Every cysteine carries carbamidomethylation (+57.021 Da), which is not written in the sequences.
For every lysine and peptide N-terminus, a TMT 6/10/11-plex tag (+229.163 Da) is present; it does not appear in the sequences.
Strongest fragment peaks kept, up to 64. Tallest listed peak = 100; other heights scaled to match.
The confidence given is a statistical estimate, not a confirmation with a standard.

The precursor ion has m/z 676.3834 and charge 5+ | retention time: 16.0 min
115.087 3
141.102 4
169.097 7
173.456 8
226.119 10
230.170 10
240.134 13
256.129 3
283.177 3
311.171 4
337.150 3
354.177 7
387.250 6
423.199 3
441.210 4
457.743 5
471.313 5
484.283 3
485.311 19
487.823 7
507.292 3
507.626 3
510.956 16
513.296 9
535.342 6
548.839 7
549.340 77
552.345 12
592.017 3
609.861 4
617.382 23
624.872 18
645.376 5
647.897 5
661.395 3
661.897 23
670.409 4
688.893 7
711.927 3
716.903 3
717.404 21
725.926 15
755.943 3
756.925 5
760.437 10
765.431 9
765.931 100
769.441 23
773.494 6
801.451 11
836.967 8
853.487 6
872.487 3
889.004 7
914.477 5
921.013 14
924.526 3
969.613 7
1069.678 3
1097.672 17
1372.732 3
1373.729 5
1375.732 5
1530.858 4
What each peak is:
617.382	y4
487.823	y5++
552.345	y6++
609.861	y7++
688.893	y9++
717.404	y10++
1530.858	y11
765.931	y11++
510.956	y11+++
801.451	y12++
836.967	y13++
872.487	y14++
921.013	y15++
773.494	b3
387.250	b3++
969.613	b5
485.311	b5++
1097.672	b6
549.340	b6++
661.897	b8++
725.926	b9++
769.441	b10++
853.487	b12++
889.004	b13++
924.526	b14++
756.925	y11-H2O++
760.437	b10-H2O++
1069.678	a6
141.102	internal AP-CO
169.097	internal AP
226.119	internal QP
240.134	internal PAA
256.129	internal SPA
311.171	internal PAAA
354.177	internal QPQ
441.210	internal PQQS
230.170	whole tag
Top candidate: DKAPVQPQQSPAAAPGGTDEKPSGK (prob. 99%)
Modified residues: only the fixed ones | Molecular formula: C136[13C]16H249N35[15N]4O46 | Calculated mass: 3376.8762 Da | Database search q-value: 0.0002 | From protein: 26S proteasome non-ATPase regulatory subunit 2 (PSMD2, Q13200) | Taxon: Homo sapiens | Neutral mass: 3376.881 Da | Residues the ladder does not order: D1-A3, P4-V5, P7-Q8, G17-T18, P22-K25

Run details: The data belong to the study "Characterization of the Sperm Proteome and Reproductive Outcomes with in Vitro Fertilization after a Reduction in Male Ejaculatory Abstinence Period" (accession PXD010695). Sampled organism(s): Homo sapiens. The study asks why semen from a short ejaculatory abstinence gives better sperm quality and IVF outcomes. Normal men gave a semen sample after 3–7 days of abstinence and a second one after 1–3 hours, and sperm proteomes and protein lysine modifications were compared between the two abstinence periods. Conditions of this sample: material: sperm from semen; clinical group: normal. The proteins had been digested by trypsin. Instrument: Orbitrap Fusion; fragmentation: HCD.